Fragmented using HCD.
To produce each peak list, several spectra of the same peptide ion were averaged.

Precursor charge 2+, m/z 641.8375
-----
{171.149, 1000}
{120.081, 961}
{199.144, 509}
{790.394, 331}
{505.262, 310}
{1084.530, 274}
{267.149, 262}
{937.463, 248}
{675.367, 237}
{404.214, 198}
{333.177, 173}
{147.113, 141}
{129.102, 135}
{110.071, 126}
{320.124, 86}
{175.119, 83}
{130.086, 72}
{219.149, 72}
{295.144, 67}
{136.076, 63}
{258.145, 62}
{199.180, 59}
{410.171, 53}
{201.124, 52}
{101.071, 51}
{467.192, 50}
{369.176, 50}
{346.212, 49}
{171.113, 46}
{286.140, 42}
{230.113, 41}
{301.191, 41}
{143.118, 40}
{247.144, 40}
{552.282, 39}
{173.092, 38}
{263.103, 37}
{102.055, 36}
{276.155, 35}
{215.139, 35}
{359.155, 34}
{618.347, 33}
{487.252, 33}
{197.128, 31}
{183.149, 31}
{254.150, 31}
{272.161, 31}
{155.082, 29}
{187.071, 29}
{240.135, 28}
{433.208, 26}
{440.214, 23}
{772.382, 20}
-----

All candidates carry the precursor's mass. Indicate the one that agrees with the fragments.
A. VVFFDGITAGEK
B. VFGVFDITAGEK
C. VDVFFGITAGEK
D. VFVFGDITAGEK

The answer is A.

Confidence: 0.99
Explained peaks: 171.149 = a2, 120.081 = Imm-F, 199.144 = b2, 790.394 = y8, 505.262 = y5, 1084.530 = y10, 267.149 = internal-FF-CO, 937.463 = y9, 675.367 = y7, 404.214 = y4, 333.177 = y3, 147.113 = y1, 129.102 = y1-H2O, 320.124 = internal-FDG, 130.086 = y1-NH3, 219.149 = internal-VF-CO, 295.144 = internal-FF, 258.145 = y2-H2O, 410.171 = internal-FFD, 467.192 = internal-FFDG, 346.212 = b3, 171.113 = internal-GI, 286.140 = internal-DGI, 230.113 = internal-TAG, 143.118 = internal-GI-CO, 247.144 = internal-VF, 173.092 = internal-TA, 263.103 = internal-FD, 102.055 = Imm-E, 276.155 = y2, 215.139 = internal-IT, 359.155 = internal-TAGE, 618.347 = y6, 487.252 = y5-H2O, 197.128 = internal-IT-H2O, 254.150 = internal-GIT-H2O, 272.161 = internal-GIT, 155.082 = internal-TA-H2O, 187.071 = internal-GE, 433.208 = internal-FDGI, 772.382 = y8-H2O